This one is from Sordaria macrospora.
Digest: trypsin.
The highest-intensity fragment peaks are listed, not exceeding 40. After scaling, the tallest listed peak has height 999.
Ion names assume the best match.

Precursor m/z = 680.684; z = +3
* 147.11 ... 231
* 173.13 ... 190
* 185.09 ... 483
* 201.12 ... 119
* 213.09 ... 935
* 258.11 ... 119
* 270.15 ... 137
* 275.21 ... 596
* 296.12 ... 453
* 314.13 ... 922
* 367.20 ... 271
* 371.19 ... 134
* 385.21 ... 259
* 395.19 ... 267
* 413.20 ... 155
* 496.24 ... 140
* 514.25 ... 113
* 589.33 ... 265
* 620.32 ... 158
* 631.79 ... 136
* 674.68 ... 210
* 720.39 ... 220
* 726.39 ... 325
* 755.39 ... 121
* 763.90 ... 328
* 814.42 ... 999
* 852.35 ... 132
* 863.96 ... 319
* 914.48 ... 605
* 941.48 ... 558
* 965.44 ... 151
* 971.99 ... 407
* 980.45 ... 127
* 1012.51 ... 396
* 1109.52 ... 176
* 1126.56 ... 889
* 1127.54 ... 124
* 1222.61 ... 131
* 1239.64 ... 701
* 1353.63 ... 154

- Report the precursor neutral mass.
  The m/z less the proton mass (1.00728), all multiplied by 3, is 2039.030 Da.

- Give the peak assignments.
  147.11 is y1; 275.21 is y2; 589.33 is y5; 726.39 is y6; 941.48 is y8; 1012.51 is y9; 1126.56 is y10; 1239.64 is y11; 620.32 is y11 2+; 763.90 is y14 2+; 814.42 is y15 2+; 863.96 is y16 2+; 971.99 is y18 2+; 213.09 is b2; 314.13 is b3; 413.20 is b4; 514.25 is b5; 914.48 is b9; 1222.61 is y11-NH3; 755.39 is y14-NH3 2+; 296.12 is b3-H2O; 395.19 is b4-H2O; 496.24 is b5-H2O; 185.09 is a2; 385.21 is a4; 674.68 is prec-H2O 3+; 173.13 is int TV-CO; 201.12 is int TV

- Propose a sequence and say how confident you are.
  PDTVTSSILNASQHAQDKK
P(correct): 99%
Lower-ranked matches: n/a

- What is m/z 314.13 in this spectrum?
  Peak m/z 314.13 -> b3: the first 3 residues (PDT), charge 1+.

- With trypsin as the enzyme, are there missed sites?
  Missed sites: 1, after K18.

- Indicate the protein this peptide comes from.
  Uncharacterized protein (SMACR_06327, A0A8S9A173), residues 3 to 21.